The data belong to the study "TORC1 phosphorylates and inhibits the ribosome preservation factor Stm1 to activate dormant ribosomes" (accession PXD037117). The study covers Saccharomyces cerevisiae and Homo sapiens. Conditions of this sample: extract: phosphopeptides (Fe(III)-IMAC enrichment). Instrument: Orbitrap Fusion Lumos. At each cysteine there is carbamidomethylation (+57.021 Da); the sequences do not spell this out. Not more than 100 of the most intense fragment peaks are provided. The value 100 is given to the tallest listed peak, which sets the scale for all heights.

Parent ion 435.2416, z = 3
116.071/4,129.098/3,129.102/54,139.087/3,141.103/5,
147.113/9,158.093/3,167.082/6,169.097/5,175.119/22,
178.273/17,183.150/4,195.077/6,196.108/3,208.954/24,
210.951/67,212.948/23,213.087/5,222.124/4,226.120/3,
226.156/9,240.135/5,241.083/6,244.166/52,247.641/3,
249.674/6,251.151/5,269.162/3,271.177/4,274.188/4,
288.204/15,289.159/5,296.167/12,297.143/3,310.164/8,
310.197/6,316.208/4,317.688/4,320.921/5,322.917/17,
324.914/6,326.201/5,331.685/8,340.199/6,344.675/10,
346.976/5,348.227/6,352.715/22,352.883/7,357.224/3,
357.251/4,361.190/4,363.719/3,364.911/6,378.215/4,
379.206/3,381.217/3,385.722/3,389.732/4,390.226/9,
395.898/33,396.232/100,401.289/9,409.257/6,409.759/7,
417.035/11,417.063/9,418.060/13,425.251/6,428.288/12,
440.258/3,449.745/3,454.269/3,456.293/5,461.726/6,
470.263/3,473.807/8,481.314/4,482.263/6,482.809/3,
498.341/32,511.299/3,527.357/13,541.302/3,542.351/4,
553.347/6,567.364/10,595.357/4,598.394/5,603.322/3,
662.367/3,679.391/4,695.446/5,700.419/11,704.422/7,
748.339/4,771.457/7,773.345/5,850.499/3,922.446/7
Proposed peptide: no peptide assigned